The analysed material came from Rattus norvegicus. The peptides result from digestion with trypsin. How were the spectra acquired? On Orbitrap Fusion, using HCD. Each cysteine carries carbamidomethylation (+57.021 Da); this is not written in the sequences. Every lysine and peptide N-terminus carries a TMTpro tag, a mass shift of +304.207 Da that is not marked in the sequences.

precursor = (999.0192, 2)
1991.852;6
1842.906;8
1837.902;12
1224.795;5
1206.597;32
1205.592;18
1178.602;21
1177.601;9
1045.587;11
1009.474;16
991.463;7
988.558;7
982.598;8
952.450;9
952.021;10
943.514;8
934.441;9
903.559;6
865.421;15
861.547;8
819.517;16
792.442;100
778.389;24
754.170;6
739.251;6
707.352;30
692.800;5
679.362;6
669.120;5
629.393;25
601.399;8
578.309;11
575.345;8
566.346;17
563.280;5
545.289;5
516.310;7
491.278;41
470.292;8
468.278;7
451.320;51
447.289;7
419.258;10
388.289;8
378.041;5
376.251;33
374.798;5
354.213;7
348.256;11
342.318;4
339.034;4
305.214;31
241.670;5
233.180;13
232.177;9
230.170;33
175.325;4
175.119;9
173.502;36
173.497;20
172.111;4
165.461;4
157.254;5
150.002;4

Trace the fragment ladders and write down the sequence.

The neutral mass calculated from the precursor m/z 999.0192 and charge 2+ is 1996.024 Da.

y ions read from the C-terminal end; the starting point is water plus a proton (19.018):
y1 451.320: +432.302 = K(+304.21)
y2 566.346: +115.026 = D
y4 792.442: +226.096 = possibly E + P
y6 988.558: +196.116 = possibly P + V
y7 1045.587: +57.029 = G
Final y -> MH+: 951.44 = a stretch of undetermined residues

With a proton (1.007) as the starting point, the b ladder from the N-terminus reads:
b1 376.251: +375.244 = A with the terminal +304.21
b2 491.278: +115.027 = D
b3 578.309: +87.031 = S
b4 707.352: +129.043 = E
b5 778.389: +71.037 = A
b6 865.421: +87.032 = S
b7 952.450: +87.029 = S
b8 1009.474: +57.024 = G
b10 1205.592: +196.118 = possibly P + V

That gives ADSEASSG[gap 196.118][gap 226.096]DK; these steps do not settle the rest.

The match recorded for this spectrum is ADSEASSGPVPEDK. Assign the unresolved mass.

Gap 196.118 -> PV (196.121)
Gap 226.096 -> PE (226.095)
The whole peptide comes to 1996.025 Da, against 1996.024 measured.

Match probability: 0.99
Fragment ions: y1 = 451.320 | y2 = 566.346 | y4 = 792.442 | y6 = 988.558 | y7 = 1045.587 | b1 = 376.251 | b2 = 491.278 | b3 = 578.309 | b4 = 707.352 | b5 = 778.389 | b6 = 865.421 | b7 = 952.450 | b8 = 1009.474 | b10 = 1205.592 | b7-H2O = 934.441 | b8-H2O = 991.463 | a1 = 348.256 | a4 = 679.362 | a10 = 1177.601 | intact tag = 305.214